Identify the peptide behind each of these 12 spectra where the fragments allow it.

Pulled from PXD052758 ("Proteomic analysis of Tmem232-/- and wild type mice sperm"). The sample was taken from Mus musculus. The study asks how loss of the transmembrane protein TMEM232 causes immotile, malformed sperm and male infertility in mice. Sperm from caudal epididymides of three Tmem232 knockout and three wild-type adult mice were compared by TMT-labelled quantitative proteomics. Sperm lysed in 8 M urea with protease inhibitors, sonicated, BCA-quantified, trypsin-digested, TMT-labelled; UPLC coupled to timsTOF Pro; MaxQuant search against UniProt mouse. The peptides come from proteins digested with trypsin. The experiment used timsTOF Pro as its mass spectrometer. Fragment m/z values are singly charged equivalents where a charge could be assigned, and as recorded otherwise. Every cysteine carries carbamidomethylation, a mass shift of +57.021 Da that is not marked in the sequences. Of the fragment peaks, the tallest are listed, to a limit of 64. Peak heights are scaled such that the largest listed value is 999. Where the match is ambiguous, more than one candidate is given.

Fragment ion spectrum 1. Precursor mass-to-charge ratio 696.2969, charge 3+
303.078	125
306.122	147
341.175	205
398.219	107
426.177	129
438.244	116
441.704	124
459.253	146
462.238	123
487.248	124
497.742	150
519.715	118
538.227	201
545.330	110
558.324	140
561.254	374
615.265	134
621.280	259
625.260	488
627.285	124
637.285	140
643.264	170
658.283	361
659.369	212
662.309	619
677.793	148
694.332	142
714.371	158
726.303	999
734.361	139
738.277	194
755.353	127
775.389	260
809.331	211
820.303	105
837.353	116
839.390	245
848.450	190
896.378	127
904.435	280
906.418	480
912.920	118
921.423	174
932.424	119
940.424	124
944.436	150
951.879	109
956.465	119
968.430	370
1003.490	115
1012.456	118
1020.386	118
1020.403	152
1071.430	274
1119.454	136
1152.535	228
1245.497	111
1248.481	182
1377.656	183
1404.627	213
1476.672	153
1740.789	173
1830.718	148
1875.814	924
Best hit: IAS[+79.9663]EMAHEAVELTSSEM[+15.9949]R
Conf.: 95%
Also possible: none close
Precursor mass error: -2.8 ppm
Cleavages seen: 9 of 17
Fragment annotation: y4 = 538.23, y5 = 625.26, y6 = 726.30, y7 = 839.39, y8 = 968.43, y12 = 1404.63, y16 2+ = 951.88, b7 = 820.30, b9 = 1020.39, b10 = 1119.45, b11 = 1248.48, y6-CH4SO = 662.31, y7-CH4SO = 775.39, y8-CH4SO = 904.44, y10-NH3 2+ = 561.25, y17-H3PO4 = 1875.81

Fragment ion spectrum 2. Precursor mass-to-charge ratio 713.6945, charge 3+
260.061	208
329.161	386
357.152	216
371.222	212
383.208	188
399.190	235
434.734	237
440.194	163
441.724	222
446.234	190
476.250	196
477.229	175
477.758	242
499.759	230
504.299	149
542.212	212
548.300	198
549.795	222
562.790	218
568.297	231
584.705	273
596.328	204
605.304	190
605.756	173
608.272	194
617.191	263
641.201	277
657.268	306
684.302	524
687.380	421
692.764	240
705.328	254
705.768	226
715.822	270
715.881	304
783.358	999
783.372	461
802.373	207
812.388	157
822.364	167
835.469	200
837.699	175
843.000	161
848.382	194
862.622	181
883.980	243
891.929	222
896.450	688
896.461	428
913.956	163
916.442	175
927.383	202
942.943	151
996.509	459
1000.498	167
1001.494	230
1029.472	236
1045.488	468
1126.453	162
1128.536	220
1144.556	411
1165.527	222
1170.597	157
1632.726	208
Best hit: M[+15.9949]AKPE[-18.0106]EVLVVENDQGEVVR
Conf.: 15%
Also possible: M[+15.9949]AKPEE[-18.0106]VLVVENDQGEVVR, 15%; other, 70%
Same sequence; the site is what is uncertain.
Fragment annotation, assuming the first: y6 = 687.38, y8 = 916.44, y9 = 1045.49, y10 = 1144.56, y18 2+ = 996.51, b6 = 684.30, b7 = 783.37, b8 = 896.45, b3-H2O = 329.16

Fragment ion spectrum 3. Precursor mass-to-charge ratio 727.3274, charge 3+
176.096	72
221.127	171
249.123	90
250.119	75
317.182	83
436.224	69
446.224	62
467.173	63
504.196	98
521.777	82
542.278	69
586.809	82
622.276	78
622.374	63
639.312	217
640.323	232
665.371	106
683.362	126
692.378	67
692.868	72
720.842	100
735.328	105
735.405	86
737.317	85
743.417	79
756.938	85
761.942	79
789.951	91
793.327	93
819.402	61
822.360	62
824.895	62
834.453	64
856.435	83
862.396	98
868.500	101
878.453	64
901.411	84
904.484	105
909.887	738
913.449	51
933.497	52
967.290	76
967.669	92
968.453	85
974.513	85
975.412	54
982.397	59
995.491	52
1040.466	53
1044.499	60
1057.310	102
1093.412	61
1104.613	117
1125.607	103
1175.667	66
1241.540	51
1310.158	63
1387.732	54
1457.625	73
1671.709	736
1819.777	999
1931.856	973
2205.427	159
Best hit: not identified

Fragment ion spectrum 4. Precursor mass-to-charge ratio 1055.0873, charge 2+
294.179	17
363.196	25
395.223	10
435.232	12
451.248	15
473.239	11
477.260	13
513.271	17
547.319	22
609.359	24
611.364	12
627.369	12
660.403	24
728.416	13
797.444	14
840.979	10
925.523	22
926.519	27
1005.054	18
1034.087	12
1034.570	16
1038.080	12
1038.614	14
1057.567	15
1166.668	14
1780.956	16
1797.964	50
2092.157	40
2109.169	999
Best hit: TPITTLTSQQIHQILASTR
Conf.: 99%
Also possible: none close
Precursor mass error: +0.5 ppm
Cleavages seen: 9 of 18
Taxon: Mus musculus
Peptide ends: one end was not made by the enzyme
Fragment annotation: y3 = 363.20, y5 = 547.32, y6 = 660.40, y8 = 925.52, y9 = 1038.61, y10 = 1166.67, y16 = 1797.96, b6 = 627.37, b7 = 728.42, y16-NH3 = 1780.96, b3-H2O = 294.18, b4-H2O = 395.22, b6-H2O = 609.36, b8-H2O = 797.44, prec = 2109.17

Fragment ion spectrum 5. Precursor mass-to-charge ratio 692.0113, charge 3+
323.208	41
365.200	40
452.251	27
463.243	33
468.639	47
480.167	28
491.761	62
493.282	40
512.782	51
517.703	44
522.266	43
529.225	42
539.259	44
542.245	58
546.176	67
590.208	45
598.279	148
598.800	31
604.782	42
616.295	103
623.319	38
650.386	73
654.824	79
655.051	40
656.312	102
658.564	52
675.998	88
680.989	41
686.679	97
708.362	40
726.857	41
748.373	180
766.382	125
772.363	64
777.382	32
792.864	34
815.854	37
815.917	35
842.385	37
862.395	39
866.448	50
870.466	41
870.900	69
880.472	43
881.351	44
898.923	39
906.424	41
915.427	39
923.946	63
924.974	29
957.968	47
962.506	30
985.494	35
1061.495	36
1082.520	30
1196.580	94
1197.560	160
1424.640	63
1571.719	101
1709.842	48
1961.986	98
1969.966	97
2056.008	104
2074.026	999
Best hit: no confident match

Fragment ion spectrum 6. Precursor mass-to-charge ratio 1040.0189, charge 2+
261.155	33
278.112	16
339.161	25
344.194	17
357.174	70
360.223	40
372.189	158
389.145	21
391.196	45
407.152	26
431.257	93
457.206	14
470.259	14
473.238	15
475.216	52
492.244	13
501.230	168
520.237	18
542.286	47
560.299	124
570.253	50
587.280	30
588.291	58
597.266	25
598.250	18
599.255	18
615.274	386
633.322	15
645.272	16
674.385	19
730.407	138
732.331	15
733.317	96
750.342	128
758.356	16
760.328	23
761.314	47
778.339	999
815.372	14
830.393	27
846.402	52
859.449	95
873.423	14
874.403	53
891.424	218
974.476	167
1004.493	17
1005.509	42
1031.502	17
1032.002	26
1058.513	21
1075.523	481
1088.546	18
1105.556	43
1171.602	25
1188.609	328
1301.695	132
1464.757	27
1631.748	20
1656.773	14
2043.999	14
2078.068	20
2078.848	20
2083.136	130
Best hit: E[-18.0106]FLENYLLTDEGLEAVNK
Conf.: 60%
Also possible: EFLE[-18.0106]NYLLTDEGLEAVNK, 25%; other, 15%
Same sequence; the site is what is uncertain.
Taxon: Escherichia coli
Fragment annotation, assuming the first: y2 = 261.16, y3 = 360.22, y4 = 431.26, y5 = 560.30, y7 = 730.41, y8 = 859.45, y9 = 974.48, y10 = 1075.52, y11 = 1188.61, y12 = 1301.70, y13 = 1464.76, b3 = 372.19, b4 = 501.23, b5 = 615.27, b6 = 778.34, b7 = 891.42, b9 = 1105.56, y5-H2O = 542.29, b5-H2O = 597.27, b5-NH3 = 598.25, b6-H2O = 760.33, b6-NH3 = 761.31, b7-NH3 = 874.40, b14-NH3 = 1631.75, a3 = 344.19, a4 = 473.24, a5 = 587.28, a6 = 750.34, prec-NH3 2+ = 1031.50, int(NY) = 278.11, int(LEN) = 357.17, int(ENY-H2O) = 389.15, int(NYL) = 391.20, int(ENY) = 407.15, int(LENY) = 520.24, prec-NH3 2+ isotope = 1032.00

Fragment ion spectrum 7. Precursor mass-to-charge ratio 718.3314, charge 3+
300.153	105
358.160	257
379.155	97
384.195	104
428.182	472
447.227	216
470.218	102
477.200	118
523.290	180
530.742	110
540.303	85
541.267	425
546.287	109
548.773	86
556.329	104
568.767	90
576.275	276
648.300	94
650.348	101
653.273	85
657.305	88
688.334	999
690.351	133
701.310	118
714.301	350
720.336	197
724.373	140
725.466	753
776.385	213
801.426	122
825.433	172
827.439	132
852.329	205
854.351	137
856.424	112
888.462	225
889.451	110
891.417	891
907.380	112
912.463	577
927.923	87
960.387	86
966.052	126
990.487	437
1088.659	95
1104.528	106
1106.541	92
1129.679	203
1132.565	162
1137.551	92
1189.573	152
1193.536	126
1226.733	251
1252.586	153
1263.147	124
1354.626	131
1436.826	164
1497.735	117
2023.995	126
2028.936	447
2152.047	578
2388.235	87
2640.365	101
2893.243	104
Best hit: YTPSNESGAAASESLFISNHA
Conf.: 90%
Also possible: none close
Precursor mass error: +0.7 ppm
Cleavages seen: 7 of 20
Taxon: Mus musculus
Peptide ends: one end was not made by the enzyme
Fragment annotation: y4 = 428.18, y5 = 541.27, y6 = 688.33, y7 = 801.43, y8 = 888.46, y10 = 1104.53, b9 = 907.38, b10-H2O = 960.39

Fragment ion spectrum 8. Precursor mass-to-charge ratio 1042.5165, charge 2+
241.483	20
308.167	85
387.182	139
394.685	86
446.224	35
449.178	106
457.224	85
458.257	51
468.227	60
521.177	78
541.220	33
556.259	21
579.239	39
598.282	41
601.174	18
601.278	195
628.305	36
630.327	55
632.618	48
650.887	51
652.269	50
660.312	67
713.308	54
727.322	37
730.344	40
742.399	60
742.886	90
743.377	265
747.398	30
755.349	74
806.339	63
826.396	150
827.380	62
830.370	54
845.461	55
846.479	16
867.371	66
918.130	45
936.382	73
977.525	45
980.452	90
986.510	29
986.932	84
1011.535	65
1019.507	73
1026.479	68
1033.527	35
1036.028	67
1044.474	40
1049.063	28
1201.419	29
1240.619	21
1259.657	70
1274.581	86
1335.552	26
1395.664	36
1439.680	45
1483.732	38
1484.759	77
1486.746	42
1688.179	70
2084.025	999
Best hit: LDTGVDPGAPGMQVTTDGKPK
Conf.: 60%
Also possible: other, 40%
Fragment annotation: y8 = 845.46, y15 = 1483.73, b4 = 387.18, b6 = 601.28, b8 = 755.35, b9 = 826.40, b11 = 980.45, b15 = 1439.68, y12-H2O = 1240.62, prec-H2O 2+ = 1033.53

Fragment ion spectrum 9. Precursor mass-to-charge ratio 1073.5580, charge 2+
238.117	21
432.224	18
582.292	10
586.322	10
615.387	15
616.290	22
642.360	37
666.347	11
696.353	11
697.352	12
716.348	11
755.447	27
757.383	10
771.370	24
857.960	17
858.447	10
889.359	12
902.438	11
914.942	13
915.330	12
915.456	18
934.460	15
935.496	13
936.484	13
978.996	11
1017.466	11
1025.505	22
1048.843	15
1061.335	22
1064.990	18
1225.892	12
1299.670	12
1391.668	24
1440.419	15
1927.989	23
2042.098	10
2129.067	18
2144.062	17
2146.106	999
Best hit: AFVNPLIPENKEEEELFK
Conf.: 60%
Also possible: other, 40%
Fragment annotation: y11 = 1391.67, y14 2+ = 857.96, y16 = 1927.99, b4 = 432.22, b6 = 642.36, b7 = 755.45, prec = 2146.11

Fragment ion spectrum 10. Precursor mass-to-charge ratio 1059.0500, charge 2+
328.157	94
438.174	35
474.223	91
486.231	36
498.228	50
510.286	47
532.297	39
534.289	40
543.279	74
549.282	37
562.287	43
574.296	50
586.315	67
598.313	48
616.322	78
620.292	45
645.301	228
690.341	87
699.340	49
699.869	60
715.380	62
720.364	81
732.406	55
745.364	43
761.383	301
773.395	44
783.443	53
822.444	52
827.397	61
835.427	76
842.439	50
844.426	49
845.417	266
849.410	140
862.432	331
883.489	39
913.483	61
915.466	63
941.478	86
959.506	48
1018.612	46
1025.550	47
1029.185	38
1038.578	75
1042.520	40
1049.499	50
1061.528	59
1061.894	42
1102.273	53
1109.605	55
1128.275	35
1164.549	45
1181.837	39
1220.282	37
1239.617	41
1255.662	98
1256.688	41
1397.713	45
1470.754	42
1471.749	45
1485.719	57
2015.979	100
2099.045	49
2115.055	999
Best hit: LEAFTQATPVPLEFVQQAQ
Conf.: 90%
Also possible: none close
Precursor mass error: +0.6 ppm
Cleavages seen: 7 of 18
Taxon: Mus musculus
Peptide ends: one end was not made by the enzyme
Fragment annotation: y4 = 474.22, y6 = 720.36, y7 = 849.41, y11 = 1255.66, b5 = 562.29, b6 = 690.34, b7 = 761.38, b8 = 862.43, b13 = 1397.71, y3-H2O = 328.16, y9-NH3 = 1042.52, b8-H2O = 844.43, b8-NH3 = 845.42, b9-H2O = 941.48, a5 = 534.29

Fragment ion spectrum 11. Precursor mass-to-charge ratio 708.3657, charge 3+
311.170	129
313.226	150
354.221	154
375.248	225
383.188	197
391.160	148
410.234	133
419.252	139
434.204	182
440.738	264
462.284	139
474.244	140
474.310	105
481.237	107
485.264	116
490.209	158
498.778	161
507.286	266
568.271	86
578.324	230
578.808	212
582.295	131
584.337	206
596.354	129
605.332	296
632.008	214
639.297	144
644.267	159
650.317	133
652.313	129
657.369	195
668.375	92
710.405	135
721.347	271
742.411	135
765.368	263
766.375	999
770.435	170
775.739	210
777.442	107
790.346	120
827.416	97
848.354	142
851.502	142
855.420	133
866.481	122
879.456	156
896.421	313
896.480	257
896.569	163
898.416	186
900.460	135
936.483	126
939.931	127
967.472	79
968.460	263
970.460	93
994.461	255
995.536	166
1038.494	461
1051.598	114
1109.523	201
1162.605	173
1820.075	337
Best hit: ALGSVLNASTVAAAMCMVVTR selected as M+1
Conf.: 90%
Also possible: none close
Cleavages seen: 6 of 20
Taxon: Mus musculus
Fragment annotation: y4 = 474.31, y5 = 605.33, y6 = 765.37, y6 2+ = 383.19, y7 = 896.42, y9 = 1038.49, y10 = 1109.52, b4-H2O = 311.17, b5-H2O = 410.23, b10-H2O = 896.48, b11-H2O = 995.54, y6 isotope = 766.38

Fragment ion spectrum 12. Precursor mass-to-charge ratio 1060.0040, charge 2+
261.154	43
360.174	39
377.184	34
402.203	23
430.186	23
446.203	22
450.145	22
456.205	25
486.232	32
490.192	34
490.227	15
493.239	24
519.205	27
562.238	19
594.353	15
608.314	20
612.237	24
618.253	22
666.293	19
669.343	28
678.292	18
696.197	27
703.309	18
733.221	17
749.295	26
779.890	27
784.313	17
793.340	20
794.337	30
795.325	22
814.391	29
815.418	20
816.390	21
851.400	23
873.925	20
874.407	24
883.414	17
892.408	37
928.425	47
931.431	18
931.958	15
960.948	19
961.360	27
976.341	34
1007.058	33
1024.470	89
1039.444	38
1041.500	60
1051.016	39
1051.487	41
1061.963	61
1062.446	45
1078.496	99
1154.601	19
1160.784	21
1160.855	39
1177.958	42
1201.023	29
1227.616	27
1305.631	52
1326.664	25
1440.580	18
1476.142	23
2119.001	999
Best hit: none found